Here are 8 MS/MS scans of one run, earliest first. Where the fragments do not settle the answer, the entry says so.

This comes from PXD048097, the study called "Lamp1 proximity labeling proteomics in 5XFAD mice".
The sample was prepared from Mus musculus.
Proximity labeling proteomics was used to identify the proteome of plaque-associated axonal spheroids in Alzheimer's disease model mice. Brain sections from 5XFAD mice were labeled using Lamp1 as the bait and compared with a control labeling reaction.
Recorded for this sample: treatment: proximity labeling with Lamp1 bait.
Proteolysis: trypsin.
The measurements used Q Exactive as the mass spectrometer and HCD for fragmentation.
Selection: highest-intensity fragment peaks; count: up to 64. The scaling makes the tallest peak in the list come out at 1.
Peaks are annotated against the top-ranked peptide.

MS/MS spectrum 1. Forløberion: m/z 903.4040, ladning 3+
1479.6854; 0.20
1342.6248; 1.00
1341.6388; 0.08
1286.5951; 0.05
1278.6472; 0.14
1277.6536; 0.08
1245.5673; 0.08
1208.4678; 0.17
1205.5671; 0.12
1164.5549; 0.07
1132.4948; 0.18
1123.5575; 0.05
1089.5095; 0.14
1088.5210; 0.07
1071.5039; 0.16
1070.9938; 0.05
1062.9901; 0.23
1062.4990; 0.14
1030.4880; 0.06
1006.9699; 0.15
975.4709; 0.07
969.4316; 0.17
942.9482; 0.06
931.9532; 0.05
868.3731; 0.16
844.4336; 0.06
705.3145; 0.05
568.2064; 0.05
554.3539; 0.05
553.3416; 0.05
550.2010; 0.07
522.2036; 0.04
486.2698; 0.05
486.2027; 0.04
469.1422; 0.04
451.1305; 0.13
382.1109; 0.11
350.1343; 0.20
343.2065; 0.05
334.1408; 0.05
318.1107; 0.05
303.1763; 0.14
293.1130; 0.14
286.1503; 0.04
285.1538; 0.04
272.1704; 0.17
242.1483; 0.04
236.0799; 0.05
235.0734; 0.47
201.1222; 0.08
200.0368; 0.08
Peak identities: 201.1222 internal SL | 286.1503 y2-NH3 | 303.1763 y2 | 350.1343 internal M(+31.99)SV | 382.1109 b3 | 451.1305 b4-H2O | 469.1422 b4 | 550.2010 b5-H2O | 568.2064 b5 | 705.3145 y6 | 868.3731 y7 | 969.4316 y8 | 1006.9699 y17 2+ | 1062.4990 y18-NH3 2+ | 1070.9938 y18 2+ | 1132.4948 y9 | 1245.5673 y10 | 1342.6248 y11 | 1479.6854 y12
Top hit: SMM(+31.99)SVQSSLVM(+15.99)HPIYTYGSEEQR
Match probability: 0.55
Lower-ranked matches: SM(+31.99)MSVQSSLVM(+15.99)HPIYTYGSEEQR, probability 0.30
The peaks do not settle the modification site.
Measured neutral mass: 2707.190 Da

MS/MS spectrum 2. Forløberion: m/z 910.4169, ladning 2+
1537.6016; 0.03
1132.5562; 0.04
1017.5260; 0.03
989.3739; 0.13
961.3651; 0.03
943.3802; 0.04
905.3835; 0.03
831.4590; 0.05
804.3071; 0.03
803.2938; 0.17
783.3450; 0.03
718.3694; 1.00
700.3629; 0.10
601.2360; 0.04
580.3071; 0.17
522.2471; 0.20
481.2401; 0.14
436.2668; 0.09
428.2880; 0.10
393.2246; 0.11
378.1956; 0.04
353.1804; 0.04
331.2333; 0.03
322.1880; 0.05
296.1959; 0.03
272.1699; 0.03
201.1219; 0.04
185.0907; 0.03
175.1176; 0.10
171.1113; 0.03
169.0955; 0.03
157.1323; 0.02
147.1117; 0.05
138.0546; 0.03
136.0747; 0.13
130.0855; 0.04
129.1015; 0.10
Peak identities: 129.1015 y1-H2O | 130.0855 y1-NH3 | 147.1117 y1 | 157.1323 a2 | 322.1880 b3 | 378.1956 y4 | 393.2246 b4 | 522.2471 y6 | 601.2360 b6 | 700.3629 y8-H2O | 718.3694 y8 | 803.2938 b8 | 831.4590 y9 | 989.3739 b9 | 1017.5260 y10 | 1132.5562 y11
Top hit: LAHAC(+47.98)GSDWIPVGSSGSK
Match probability: 0.85
Lower-ranked matches: nothing close
Modified residues: trioxidation on C5 | Calculated monoisotopic mass: 1818.8207 Da | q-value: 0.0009 | Measured neutral mass: 1818.819 Da

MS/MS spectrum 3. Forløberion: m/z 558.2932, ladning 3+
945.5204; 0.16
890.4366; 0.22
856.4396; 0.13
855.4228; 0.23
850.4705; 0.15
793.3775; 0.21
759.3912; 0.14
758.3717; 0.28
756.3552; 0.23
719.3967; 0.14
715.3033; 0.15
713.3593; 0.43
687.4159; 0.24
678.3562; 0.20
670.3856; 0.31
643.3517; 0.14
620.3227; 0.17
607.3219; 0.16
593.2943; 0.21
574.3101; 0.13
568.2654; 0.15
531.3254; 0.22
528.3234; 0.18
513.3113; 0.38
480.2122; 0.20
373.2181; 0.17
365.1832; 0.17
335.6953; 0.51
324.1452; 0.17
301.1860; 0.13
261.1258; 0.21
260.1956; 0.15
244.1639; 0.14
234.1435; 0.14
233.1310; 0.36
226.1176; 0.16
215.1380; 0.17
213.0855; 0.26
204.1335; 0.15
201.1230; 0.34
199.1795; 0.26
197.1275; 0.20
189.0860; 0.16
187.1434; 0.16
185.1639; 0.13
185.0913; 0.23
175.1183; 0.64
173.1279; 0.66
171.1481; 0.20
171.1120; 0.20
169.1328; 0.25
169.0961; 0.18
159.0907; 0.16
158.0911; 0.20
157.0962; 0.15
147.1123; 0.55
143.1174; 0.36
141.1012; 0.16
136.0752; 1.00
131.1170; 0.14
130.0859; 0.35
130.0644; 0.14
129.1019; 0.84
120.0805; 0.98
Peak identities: 120.0805 F immonium | 158.0911 y1-NH3 | 175.1183 y1 | 199.1795 a2 | 373.2181 y3 | 607.3219 y5 | 678.3562 y6 | 793.3775 y7 | 890.4366 y8
Top hit: LIHLSM(+15.99)APDASFPTR selected as M+1
Match probability: 0.70
Lower-ranked matches: nothing close
Measured neutral mass: 1671.858 Da (M+1 peak)

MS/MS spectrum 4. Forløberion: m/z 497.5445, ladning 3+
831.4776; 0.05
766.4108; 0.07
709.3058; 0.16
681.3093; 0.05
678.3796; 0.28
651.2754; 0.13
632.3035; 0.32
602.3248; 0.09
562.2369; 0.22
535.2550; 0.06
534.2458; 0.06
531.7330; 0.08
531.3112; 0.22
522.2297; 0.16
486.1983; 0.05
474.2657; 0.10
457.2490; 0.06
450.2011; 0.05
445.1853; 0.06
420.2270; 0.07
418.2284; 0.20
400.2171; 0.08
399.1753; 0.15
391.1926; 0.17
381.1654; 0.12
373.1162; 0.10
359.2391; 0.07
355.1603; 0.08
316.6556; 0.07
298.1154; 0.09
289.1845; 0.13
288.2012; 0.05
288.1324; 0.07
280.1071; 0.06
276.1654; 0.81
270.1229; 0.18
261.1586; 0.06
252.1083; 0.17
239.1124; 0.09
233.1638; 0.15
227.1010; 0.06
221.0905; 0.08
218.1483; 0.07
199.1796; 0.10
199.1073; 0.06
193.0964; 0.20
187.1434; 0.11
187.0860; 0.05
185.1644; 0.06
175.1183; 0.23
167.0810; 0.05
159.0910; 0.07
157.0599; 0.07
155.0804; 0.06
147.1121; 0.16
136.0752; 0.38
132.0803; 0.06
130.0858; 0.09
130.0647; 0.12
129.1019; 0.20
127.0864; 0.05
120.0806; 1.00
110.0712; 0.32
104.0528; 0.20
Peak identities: 104.0528 M immonium | 110.0712 H immonium | 120.0806 F immonium | 136.0752 Y immonium | 175.1183 y1 | 252.1083 b2 | 276.1654 y2 | 355.1603 b5 2+ | 381.1654 b3-H2O | 391.1926 y3 | 399.1753 b3 | 522.2297 y4 | 534.2458 a4 | 562.2369 b4 | 651.2754 y5 | 681.3093 a5 | 709.3058 b5
Top hit: HNFYFMEMN(+0.98)TR
Match probability: 0.99
Lower-ranked matches: nothing close
Modified residues: deamidation on N9 | Calculated monoisotopic mass: 1489.6119 Da | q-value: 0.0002 | Measured neutral mass: 1489.612 Da

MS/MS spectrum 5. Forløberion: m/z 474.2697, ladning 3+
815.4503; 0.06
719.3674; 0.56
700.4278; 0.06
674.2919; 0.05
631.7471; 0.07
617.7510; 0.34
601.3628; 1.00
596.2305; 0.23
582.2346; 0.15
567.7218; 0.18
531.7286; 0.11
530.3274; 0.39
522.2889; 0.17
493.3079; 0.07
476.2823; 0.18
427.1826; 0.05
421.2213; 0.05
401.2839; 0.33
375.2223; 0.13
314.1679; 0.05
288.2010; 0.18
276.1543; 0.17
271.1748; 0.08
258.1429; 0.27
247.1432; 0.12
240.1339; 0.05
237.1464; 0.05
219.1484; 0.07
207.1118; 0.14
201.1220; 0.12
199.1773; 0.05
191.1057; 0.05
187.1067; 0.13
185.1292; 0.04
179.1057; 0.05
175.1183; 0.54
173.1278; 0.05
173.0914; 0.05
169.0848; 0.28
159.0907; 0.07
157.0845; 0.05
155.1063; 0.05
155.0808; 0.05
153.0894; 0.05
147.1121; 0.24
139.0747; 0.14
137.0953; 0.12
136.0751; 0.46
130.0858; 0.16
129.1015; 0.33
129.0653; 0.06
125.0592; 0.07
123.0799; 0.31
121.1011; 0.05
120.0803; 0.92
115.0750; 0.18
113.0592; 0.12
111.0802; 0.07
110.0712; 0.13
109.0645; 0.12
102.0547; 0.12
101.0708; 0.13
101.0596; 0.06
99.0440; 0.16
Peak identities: 101.0708 Q immonium | 102.0547 E immonium | 120.0803 F immonium | 175.1183 y1 | 271.1748 y2-NH3 | 288.2010 y2 | 314.1679 internal AEL | 401.2839 y3 | 476.2823 b4 | 530.3274 y4 | 601.3628 y5 | 700.4278 y6 | 719.3674 b6 | 815.4503 y7
Top hit: KFSLQDVAELLR selected as M+2
Match probability: 0.90
Lower-ranked matches: nothing close
Modified residues: none | Calculated monoisotopic mass: 1417.7929 Da | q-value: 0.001 | Measured neutral mass: 1419.787 Da (M+2 peak)

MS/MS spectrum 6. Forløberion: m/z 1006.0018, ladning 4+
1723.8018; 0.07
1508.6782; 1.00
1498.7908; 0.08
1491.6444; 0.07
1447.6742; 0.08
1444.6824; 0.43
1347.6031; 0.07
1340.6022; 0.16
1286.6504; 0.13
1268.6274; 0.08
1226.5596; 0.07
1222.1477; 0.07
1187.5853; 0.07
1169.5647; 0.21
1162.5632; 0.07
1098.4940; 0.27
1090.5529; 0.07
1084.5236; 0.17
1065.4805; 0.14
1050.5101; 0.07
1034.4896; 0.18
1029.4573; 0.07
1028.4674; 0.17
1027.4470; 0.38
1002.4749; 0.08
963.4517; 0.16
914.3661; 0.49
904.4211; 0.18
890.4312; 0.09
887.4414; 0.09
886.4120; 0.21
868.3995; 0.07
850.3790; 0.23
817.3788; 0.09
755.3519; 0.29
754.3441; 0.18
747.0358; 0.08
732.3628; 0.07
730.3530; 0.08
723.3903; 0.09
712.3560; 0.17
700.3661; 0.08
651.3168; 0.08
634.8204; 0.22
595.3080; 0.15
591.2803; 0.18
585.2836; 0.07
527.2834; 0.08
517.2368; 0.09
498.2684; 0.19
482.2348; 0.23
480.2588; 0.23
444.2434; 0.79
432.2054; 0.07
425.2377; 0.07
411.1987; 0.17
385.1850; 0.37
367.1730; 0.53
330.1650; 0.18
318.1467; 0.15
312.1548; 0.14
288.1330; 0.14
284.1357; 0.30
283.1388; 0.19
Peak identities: 283.1388 internal PAN | 284.1357 internal PW | 288.1330 internal WT | 312.1548 b3-H2O | 330.1650 b3 | 367.1730 internal PWT-H2O | 385.1850 internal PWT | 411.1987 internal PANQ | 425.2377 b4-H2O | 444.2434 y4 | 482.2348 internal PANQA | 498.2684 internal PWTI | 517.2368 internal WTTQ | 527.2834 y5-CH4SO | 591.2803 y5 | 712.3560 b7-H2O | 730.3530 b7 | 754.3441 y6 | 755.3519 y6 isotope | 817.3788 b8 | 850.3790 y7-CH4SO | 886.4120 b9-H2O | 904.4211 b9 | 914.3661 y7 | 963.4517 y8-CH4SO | 1027.4470 y8 | 1034.4896 y9-CH4SO | 1098.4940 y9 | 1169.5647 b12-H2O | 1187.5853 b12 | 1226.5596 y10 | 1268.6274 b13-H2O | 1286.6504 b13 | 1340.6022 y11 | 1444.6824 y13-CH4SO | 1491.6444 y13-NH3 | 1498.7908 b15 | 1508.6782 y13
Top hit: LESLTDASSPVSVLVWTTQPWTIPANQAIC(+57.02)YM(+15.99)PEAK selected as M+1
Match probability: 0.90
Lower-ranked matches: nothing close
Modified residues: carbamidomethylation on C30 and oxidation on M32 | Calculated monoisotopic mass: 4018.9696 Da | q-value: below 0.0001 | Measured neutral mass: 4019.978 Da (M+1 peak)

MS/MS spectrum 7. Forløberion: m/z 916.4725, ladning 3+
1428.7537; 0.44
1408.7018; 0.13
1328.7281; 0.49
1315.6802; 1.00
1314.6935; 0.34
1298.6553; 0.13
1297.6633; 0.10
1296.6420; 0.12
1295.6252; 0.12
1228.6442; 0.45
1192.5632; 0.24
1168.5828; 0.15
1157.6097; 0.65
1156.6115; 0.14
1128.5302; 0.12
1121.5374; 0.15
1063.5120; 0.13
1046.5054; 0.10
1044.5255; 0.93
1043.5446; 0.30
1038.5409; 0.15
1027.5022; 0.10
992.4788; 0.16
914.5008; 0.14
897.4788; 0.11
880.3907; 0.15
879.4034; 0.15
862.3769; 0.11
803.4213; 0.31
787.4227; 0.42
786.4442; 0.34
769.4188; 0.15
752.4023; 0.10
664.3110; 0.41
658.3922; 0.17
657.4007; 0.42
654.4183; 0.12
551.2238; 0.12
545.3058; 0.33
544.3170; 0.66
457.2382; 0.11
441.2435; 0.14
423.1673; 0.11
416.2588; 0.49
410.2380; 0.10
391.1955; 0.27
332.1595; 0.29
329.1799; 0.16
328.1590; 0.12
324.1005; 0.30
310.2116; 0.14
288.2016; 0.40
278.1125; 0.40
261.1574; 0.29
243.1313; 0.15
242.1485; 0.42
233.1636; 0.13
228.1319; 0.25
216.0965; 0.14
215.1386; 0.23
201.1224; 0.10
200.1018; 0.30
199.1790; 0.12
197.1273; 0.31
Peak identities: 200.1018 internal QA | 201.1224 internal LS | 215.1386 internal LE-CO | 216.0965 internal SQ | 228.1319 internal VQ | 242.1485 internal QL | 243.1313 internal LE | 288.2016 y2 | 324.1005 b2 | 328.1590 internal QAQ | 329.1799 internal QLS | 416.2588 y3 | 423.1673 b3 | 441.2435 internal QIQA | 457.2382 internal QLSQ | 544.3170 y4 | 551.2238 b4 | 657.4007 y5 | 664.3110 b5 | 769.4188 y6-NH3 | 786.4442 y6 | 862.3769 b7-NH3 | 879.4034 b7 | 897.4788 y7-H2O | 992.4788 b8 | 1027.5022 y8-NH3 | 1044.5255 y8 | 1157.6097 y9 | 1228.6442 y10 | 1297.6633 y11-H2O | 1298.6553 y11-NH3 | 1315.6802 y11 | 1428.7537 y12
Top hit: YC(+57.02)VQLSQIQAQISALEEQ(+0.98)LQQIR
Match probability: 0.85
Lower-ranked matches: YC(+57.02)VQLSQIQAQISALEEQLQ(+0.98)QIR, probability 0.10
The peaks do not settle the modification site.
Modified residues: carbamidomethylation on C2 and deamidation on Q18 | Calculated monoisotopic mass: 2746.3960 Da | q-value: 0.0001 | Measured neutral mass: 2746.396 Da

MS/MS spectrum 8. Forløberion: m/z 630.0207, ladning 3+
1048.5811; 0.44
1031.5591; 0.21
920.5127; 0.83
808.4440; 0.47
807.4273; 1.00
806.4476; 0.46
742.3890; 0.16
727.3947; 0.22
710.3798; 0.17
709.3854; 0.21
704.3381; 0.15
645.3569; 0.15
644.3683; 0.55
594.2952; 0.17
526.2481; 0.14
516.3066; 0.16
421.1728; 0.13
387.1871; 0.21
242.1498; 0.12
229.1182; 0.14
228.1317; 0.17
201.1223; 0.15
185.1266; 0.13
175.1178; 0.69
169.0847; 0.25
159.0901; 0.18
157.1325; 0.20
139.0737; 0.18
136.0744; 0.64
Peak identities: 136.0744 Y immonium | 157.1325 internal LA-CO | 175.1178 y1 | 185.1266 internal LA | 201.1223 internal LS | 228.1317 b2 | 229.1182 internal DL | 242.1498 internal IQ | 387.1871 internal SDLA | 516.3066 y4 | 526.2481 b5-NH3 | 644.3683 y5 | 709.3854 b7-H2O | 710.3798 b7-NH3 | 727.3947 b7 | 807.4273 y6 | 920.5127 y7 | 1031.5591 y8-NH3 | 1048.5811 y8
Top hit: QVLSDLAIQIYQQ(+0.98)LVR
Match probability: 0.85
Lower-ranked matches: QVLSDLAIQIYQ(+0.98)QLVR, probability 0.05
The peaks do not settle the modification site.
Modified residues: deamidation on Q13 | Calculated monoisotopic mass: 1887.0466 Da | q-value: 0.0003 | Measured neutral mass: 1887.040 Da